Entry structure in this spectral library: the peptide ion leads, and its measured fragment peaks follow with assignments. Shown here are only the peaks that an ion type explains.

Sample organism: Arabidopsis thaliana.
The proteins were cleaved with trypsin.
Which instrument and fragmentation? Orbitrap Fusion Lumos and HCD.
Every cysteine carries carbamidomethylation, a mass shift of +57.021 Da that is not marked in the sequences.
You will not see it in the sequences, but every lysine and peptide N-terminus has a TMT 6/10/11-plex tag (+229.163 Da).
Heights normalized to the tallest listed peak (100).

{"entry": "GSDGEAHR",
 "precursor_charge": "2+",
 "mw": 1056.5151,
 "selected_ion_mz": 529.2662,
 "data": [[110.071, 26, "imm H"], [112.087, 12, "imm R-NH3"], [157.108, 5, "y1-H2O"], [158.092, 17, "y1-NH3"], [175.119, 100, "y1"], [230.170, 31, "whole tag"], [287.192, 4, "b1"], [295.151, 9, "y2-NH3"], [366.188, 5, "y3-NH3"], [383.215, 20, "y3"], [489.251, 37, "b3"], [520.260, 16, "parent-H2O++"], [520.754, 29, "parent-NH3++"], [546.273, 8, "b4"], [569.280, 46, "y5"], [647.322, 20, "a5"], [675.315, 45, "b5"], [718.357, 14, "a6"], [746.352, 49, "b6"], [855.419, 11, "a7"], [883.403, 16, "b7"]]}
Confidence in the match: almost certain, 98%

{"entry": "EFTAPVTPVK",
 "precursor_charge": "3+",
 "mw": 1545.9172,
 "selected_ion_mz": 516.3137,
 "data": [[120.081, 2, "imm F"], [169.134, 18, "int(PV-CO)"], [171.113, 6, "int(TP-CO)"], [181.097, 2, "int(TP-H2O)"], [197.129, 9, "int(PV)"], [199.108, 4, "int(TP)"], [201.124, 6, "int(VT)"], [230.170, 22, "whole tag"], [280.166, 2, "int(PVT-H2O)"], [286.703, 26, "y3++"], [298.177, 13, "int(PVT)"], [328.221, 2, "y4-H2O++"], [337.227, 4, "y4++"], [359.213, 6, "b1"], [376.277, 73, "y1"], [426.282, 3, "y6-H2O++"], [475.345, 28, "y2"], [506.283, 8, "b2"], [572.399, 74, "y3"], [579.335, 3, "a3"], [589.320, 10, "b3-H2O"], [607.330, 30, "b3"], [650.373, 11, "a4"], [660.358, 9, "b4-H2O"], [673.446, 18, "y4"], [678.368, 100, "b4"], [754.504, 2, "y5-H2O"], [772.514, 2, "y5"], [775.420, 8, "b5"], [846.493, 9, "a6"], [874.490, 21, "b6"], [947.547, 2, "a7"], [957.525, 2, "b7-H2O"], [975.535, 5, "b7"]]}
Confidence in the match: almost certain, 99%